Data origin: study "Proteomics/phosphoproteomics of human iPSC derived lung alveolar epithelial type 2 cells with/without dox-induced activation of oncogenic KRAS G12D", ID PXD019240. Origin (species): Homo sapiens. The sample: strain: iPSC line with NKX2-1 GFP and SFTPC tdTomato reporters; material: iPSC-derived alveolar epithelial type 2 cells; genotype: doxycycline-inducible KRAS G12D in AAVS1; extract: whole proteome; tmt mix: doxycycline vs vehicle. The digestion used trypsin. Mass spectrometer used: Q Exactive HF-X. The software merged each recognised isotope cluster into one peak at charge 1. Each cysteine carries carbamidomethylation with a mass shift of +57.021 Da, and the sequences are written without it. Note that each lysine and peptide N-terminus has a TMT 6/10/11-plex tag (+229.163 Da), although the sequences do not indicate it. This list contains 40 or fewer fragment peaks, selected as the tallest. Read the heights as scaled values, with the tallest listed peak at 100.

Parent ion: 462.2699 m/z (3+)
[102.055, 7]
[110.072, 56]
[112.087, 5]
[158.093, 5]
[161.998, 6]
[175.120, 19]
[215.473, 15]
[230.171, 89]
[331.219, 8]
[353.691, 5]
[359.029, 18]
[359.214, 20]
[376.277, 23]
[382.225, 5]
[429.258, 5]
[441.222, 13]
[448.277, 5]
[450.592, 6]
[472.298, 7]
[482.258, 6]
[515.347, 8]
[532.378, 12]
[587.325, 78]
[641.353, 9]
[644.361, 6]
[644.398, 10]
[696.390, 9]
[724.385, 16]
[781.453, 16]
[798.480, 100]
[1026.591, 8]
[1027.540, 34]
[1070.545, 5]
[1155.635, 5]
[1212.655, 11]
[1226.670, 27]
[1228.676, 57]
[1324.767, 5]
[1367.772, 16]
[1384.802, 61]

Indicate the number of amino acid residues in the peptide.
A total of 7 residues.

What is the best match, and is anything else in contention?
ELDHEKR [90%]

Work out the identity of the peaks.
175.12 = y1 +R, 532.38 = y2 +K, 798.48 = y4 +HE, 1026.59 = y6 +LD, 359.21 = b1 +E, 472.30 = b2 +L, 587.33 = b3 +D, 724.39 = b4 +H, 158.09 = y1-NH3, 515.35 = y2-NH3, 644.40 = y3-NH3, 781.45 = y4-NH3, 353.69 = b4-H2O²⁺, 696.39 = a4, 1384.80 = parent, 102.06 = immonium E, 110.07 = immonium H, 112.09 = immonium R-NH3, 230.17 = cleaved tag

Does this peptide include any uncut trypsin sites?
1 left uncut: after K6.

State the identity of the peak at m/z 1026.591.
Assignment for m/z 1026.591: y6, i.e. the last 6 residues (LDHEKR), charge 1+.

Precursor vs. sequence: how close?
Compared with the calculated m/z (462.2698), the error amounts to +0.2 ppm.

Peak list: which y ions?
y1, y2, y4 and y6.